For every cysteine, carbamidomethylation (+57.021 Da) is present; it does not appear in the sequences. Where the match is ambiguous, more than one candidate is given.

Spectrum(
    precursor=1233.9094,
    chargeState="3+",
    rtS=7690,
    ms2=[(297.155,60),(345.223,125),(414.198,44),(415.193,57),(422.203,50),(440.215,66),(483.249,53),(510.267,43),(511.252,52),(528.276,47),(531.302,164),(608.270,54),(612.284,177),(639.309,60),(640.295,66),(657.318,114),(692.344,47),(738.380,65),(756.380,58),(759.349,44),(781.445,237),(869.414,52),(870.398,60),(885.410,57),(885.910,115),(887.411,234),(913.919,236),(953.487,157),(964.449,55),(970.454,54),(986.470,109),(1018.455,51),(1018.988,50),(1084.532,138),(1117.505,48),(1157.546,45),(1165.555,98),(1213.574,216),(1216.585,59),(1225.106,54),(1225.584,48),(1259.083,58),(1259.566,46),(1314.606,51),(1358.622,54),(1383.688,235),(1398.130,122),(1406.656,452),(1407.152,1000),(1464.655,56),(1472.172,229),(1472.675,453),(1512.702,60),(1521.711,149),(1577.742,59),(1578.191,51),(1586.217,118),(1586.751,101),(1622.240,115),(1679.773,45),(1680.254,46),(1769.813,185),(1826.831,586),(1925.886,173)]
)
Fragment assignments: y3 345.22, y4 531.30, y6 781.45, y8 953.49, y9 1084.53, y10 1213.57, y12 1383.69, y12^2 692.34, y13 1512.70, y15 1769.81, y15^2 885.41, y16 1826.83, y16^2 913.92, y17 1925.89, y20^2 1165.56, y24^2 1406.66, y25^2 1472.17, y26^2 1521.71, y27^2 1586.22, b6 528.28, b7 657.32, b8 756.38, b9 887.41, y18-NH3^2 1018.99, y24-NH3^2 1398.13, y27-NH3^2 1577.74, b5-NH3 440.22, b6-H2O 510.27, b6-NH3 511.25, b7-H2O 639.31, b7-NH3 640.30, b8-H2O 738.38, b9-H2O 869.41, b9-NH3 870.40, int(PAQ) 297.16, int(NAEV) 414.20, int(PAQWEF) 759.35, y15^2 isotope 885.91, y24^2 isotope 1407.15, y25^2 isotope 1472.68
Sequence: IAGTNAEVMPAQWEFQVGPCEGIEMGDHLWVAR picked at isotope +1
Confidence: 0.85
Alternatives: none of these 0.15
Mods: only the fixed ones
Monoisotopic mass: 3697.7116 Da
Share of listed intensity explained: 81%
Cleavages seen: 16 of 32

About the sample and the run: The sample material stems from Nematostella vectensis. The protease here was trypsin. Tandem mass spectra were obtained on Q Exactive by means of HCD fragmentation.